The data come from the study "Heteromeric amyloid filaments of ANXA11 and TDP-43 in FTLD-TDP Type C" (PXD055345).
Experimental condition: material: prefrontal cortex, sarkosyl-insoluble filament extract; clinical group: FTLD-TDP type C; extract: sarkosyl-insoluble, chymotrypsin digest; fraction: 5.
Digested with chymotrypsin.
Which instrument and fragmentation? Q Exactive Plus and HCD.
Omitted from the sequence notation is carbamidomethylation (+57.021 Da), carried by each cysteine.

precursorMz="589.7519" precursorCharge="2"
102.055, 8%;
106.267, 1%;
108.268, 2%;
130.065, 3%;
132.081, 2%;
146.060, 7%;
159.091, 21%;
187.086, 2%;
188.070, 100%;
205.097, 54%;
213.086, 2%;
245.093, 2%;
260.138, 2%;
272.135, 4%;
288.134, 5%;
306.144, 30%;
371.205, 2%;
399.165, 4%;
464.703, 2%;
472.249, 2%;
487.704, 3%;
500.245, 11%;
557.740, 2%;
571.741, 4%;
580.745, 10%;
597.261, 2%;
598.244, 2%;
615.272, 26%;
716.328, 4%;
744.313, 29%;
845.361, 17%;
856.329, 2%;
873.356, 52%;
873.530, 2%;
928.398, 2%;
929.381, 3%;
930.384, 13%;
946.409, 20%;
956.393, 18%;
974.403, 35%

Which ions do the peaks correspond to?
m/z 205.097: y1
m/z 873.356: b7
m/z 974.403: b8
m/z 306.144: y2
m/z 744.313: b6
m/z 615.272: b5
m/z 159.091: imm W
m/z 946.409: a8
m/z 956.393: b8-H2O
m/z 845.361: a7
m/z 500.245: b4
m/z 580.745: p-H2O 2+
m/z 102.055: imm E
m/z 288.134: y2-H2O
m/z 272.135: b2
m/z 487.704: b8 2+
m/z 598.244: b5-NH3
m/z 472.249: a4
m/z 187.086: y1-H2O
m/z 597.261: b5-H2O
m/z 371.205: b3
m/z 856.329: b7-NH3

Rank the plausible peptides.
RDVEDEETW
Probability: 0.99
Alternative assignments: -

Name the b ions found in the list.
b2, b3, b4, b5, b6, b7 and b8.

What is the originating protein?
Spectrin alpha chain, non-erythrocytic 1 (SPTAN1, Q13813), residues 791 to 799.

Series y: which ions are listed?
y1 and y2.

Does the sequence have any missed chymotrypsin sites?
No site was missed.